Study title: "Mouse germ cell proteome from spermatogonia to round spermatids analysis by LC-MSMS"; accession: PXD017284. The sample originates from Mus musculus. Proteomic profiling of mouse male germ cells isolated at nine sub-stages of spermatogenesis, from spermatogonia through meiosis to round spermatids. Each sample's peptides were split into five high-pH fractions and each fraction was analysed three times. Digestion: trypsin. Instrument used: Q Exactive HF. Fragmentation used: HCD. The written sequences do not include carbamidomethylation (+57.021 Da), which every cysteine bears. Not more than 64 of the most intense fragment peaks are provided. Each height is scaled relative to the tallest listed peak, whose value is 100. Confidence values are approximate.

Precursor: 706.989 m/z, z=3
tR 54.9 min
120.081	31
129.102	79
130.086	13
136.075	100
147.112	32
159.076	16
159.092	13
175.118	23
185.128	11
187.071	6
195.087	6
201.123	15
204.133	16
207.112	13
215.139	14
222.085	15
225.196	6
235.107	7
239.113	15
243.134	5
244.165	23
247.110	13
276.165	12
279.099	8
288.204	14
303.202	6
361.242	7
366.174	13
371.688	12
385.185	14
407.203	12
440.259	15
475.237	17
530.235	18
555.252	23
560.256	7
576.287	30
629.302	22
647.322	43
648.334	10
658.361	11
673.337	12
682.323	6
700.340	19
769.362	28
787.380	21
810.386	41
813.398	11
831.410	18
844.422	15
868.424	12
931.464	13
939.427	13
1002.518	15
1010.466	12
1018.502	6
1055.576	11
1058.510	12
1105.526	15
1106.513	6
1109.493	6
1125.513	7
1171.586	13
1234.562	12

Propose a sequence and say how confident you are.
GHLHDLSAYDAEYATWNR (0.99)

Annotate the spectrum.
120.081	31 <unknown>
129.102	79 <unknown>
130.086	13 <unknown>
136.075	100 <imm. Y>
147.112	32 <unknown>
159.076	16 <unknown>
159.092	13 <imm. W>
175.118	23 <y_1>
185.128	11 <unknown>
187.071	6 <unknown>
195.087	6 <b_2>
201.123	15 <unknown>
204.133	16 <unknown>
207.112	13 <unknown>
215.139	14 <unknown>
222.085	15 <unknown>
225.196	6 <unknown>
235.107	7 <unknown>
239.113	15 <unknown>
243.134	5 <unknown>
244.165	23 <unknown>
247.110	13 <unknown>
276.165	12 <unknown>
279.099	8 <unknown>
288.204	14 <unknown>
303.202	6 <unknown>
361.242	7 <unknown>
366.174	13 <internal LHD>
371.688	12 <b_7-H2O++>
385.185	14 <unknown>
407.203	12 <b_8-H2O++>
440.259	15 <unknown>
475.237	17 <y_3>
530.235	18 <unknown>
555.252	23 <b_10++>
560.256	7 <b_5>
576.287	30 <y_4>
629.302	22 <unknown>
647.322	43 <y_5>
648.334	10 <unknown>
658.361	11 <unknown>
673.337	12 <b_6>
682.323	6 <unknown>
700.340	19 <unknown>
769.362	28 <unknown>
787.380	21 <unknown>
810.386	41 <y_6>
813.398	11 <b_8-H2O>
831.410	18 <b_8>
844.422	15 <unknown>
868.424	12 <unknown>
931.464	13 <unknown>
939.427	13 <y_7>
1002.518	15 <unknown>
1010.466	12 <y_8>
1018.502	6 <unknown>
1055.576	11 <unknown>
1058.510	12 <unknown>
1105.526	15 <unknown>
1106.513	6 <unknown>
1109.493	6 <b_10>
1125.513	7 <unknown>
1171.586	13 <unknown>
1234.562	12 <unknown>

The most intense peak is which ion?
Peak m/z 136.075 -> imm. Y: the immonium ion of tyrosine.

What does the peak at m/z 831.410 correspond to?
The peak at m/z 831.410 is assigned to b_8, which represents the first 8 residues (GHLHDLSA), charge 1+.